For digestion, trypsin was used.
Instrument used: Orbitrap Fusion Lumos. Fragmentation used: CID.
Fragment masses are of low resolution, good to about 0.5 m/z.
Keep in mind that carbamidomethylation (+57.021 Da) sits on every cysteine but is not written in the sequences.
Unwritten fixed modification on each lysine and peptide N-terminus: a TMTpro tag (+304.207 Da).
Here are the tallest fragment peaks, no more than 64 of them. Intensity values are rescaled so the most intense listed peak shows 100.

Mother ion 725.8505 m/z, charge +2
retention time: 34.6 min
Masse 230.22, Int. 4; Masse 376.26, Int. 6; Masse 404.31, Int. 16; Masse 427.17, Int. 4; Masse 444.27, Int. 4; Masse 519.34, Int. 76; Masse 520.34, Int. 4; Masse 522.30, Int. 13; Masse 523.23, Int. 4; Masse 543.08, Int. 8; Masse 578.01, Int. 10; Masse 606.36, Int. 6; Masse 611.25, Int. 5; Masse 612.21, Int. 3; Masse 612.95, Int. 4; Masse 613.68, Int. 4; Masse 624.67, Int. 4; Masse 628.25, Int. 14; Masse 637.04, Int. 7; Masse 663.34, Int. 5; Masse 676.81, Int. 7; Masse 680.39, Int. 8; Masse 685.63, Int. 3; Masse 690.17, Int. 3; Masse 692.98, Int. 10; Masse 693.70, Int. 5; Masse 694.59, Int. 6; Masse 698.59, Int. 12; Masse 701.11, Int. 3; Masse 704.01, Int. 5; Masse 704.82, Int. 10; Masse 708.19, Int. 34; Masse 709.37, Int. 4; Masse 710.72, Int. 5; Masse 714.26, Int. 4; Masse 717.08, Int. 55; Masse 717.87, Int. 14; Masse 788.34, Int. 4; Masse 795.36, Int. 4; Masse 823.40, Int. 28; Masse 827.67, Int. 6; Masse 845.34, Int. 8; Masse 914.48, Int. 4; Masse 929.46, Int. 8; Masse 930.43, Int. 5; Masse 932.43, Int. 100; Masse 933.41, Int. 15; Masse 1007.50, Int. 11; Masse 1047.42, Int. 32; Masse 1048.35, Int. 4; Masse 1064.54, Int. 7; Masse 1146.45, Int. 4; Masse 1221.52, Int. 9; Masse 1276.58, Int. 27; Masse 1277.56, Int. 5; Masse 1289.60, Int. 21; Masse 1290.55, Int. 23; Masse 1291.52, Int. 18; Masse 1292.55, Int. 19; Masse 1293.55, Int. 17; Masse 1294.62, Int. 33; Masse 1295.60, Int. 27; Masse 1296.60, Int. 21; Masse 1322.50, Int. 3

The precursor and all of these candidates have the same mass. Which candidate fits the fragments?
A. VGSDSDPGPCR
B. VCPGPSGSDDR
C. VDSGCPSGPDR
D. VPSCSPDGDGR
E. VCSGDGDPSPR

It's C: VDSGCPSGPDR. b and y ions matched: 6 for A, 4 for B, 14 for C, 5 for D and 7 for E.

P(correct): 0.99
Peaks accounted for: y4 (444.27), y6 (628.25), y7 (788.34), y8 (845.34), y9 (932.43), y10 (1047.42), b1 (404.31), b2 (519.34), b3 (606.36), b4 (663.34), b5 (823.40), b7 (1007.50), b8 (1064.54), b10 (1276.58), y4-NH3 (427.17), y6-NH3 (611.25), y9-H2O (914.48), a1 (376.26), a5 (795.36), prec-H2O^2 (717.08), b2 M+1 (520.34), y9 M+1 (933.41), y10 M+1 (1048.35), b10 M+1 (1277.56)